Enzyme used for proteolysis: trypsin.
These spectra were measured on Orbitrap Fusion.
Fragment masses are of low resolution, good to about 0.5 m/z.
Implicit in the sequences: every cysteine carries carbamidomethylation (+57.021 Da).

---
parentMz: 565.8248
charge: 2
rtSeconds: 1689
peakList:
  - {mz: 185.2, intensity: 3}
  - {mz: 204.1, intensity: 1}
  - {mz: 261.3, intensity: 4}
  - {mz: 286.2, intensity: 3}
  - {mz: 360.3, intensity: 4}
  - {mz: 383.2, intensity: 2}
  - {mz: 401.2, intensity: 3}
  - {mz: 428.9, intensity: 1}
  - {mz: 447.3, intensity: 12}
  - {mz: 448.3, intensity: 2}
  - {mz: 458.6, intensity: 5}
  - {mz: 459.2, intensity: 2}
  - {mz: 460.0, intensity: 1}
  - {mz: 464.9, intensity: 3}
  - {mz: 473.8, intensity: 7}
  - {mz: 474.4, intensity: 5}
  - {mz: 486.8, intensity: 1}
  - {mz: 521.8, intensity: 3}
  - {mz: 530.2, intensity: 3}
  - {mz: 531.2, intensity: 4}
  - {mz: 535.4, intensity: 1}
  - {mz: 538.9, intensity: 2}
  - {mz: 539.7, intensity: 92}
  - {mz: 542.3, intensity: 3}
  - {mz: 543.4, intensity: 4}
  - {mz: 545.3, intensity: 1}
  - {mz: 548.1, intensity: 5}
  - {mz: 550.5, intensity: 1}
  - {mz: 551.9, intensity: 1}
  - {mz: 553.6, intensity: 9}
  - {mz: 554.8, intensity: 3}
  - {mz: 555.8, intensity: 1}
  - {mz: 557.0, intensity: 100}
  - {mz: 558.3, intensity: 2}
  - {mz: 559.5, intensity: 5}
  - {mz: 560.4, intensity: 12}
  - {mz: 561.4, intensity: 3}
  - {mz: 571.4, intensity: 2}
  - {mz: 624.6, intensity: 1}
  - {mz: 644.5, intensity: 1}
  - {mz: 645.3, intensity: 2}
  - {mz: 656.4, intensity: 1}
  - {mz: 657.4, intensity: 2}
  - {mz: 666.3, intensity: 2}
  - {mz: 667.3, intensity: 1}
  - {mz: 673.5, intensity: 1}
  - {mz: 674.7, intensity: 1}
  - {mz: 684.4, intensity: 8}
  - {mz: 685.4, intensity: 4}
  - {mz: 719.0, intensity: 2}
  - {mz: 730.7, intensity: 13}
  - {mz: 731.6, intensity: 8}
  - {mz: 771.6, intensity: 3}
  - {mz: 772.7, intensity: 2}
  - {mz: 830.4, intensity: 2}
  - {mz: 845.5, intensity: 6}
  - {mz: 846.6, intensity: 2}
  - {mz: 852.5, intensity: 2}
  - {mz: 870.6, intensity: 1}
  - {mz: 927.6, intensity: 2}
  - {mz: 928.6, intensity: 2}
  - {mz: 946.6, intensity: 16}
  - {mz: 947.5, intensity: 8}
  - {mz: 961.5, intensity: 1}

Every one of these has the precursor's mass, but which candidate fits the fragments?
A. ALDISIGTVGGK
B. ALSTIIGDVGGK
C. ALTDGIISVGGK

C
How many b and y ions does each candidate match? 10 for A, 13 for B and 20 for C.

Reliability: very high
Peak labels: b2 = 185.2, y3 = 261.3, b3 = 286.2, y4 = 360.3, b4 = 401.2, y5 = 447.3, y5 isotope = 448.3, y10++ = 473.8, y6-H2O = 542.3, prec-H2O++ = 557.0, y6 = 560.4, y6 isotope = 561.4, b7 = 684.4, b7 isotope = 685.4, b8 = 771.6, b8 isotope = 772.7, y9 = 845.5, y9 isotope = 846.6, b9-H2O = 852.5, y10 = 946.6, y10 isotope = 947.5